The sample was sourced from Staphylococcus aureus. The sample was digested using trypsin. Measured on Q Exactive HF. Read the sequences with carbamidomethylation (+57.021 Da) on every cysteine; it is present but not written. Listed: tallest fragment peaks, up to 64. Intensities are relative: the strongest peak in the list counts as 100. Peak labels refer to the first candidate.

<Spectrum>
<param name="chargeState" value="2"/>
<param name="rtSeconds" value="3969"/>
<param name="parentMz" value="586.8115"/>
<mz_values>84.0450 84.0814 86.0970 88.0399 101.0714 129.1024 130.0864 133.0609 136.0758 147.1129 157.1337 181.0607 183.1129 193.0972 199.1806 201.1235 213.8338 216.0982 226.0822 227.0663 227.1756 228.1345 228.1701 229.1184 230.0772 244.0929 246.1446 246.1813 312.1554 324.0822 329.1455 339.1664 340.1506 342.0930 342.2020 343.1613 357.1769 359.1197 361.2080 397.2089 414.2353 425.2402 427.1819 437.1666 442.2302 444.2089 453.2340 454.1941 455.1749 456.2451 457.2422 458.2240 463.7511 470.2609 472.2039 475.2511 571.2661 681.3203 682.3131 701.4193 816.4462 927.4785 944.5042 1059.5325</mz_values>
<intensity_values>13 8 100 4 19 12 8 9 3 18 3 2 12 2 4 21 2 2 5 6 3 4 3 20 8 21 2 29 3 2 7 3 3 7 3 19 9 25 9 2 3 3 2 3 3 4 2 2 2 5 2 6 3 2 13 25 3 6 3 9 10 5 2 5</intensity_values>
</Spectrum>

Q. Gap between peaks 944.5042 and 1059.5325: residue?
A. The distance between the peaks is 115.0283, which fits the residue mass of aspartate (D), 115.0269.

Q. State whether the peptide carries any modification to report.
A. Negative.

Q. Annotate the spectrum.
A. 147.1129 y1, 246.1813 y2, 361.2080 y3, 475.2511 y4, 701.4193 y6, 816.4462 y7, 944.5042 y8, 1059.5325 y9, 229.1184 b2, 357.1769 b3, 472.2039 b4, 129.1024 y1-H2O, 130.0864 y1-NH3, 228.1701 y2-H2O, 457.2422 y4-H2O, 458.2240 y4-NH3, 927.4785 y8-NH3, 463.7511 y8-H2O^2+, 339.1664 b3-H2O, 340.1506 b3-NH3, 454.1941 b4-H2O, 455.1749 b4-NH3, 201.1235 a2, 444.2089 a4, 199.1806 internal II-CO, 216.0982 internal DQ-CO, 227.1756 internal II, 228.1345 internal IN, 230.0772 internal ND, 244.0929 internal DQ, 329.1455 internal NDV, 342.2020 internal DII, 343.1613 internal IND, 359.1197 internal DQD, 442.2302 internal INDV, 456.2451 internal DIIN, 470.2609 internal QDII, 84.0450 Q-NH3 immonium, 84.0814 K-NH3 immonium, 86.0970 L/I immonium, 88.0399 D immonium, 101.0714 Q immonium

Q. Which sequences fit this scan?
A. IDQDIINDVK
How sure: 99%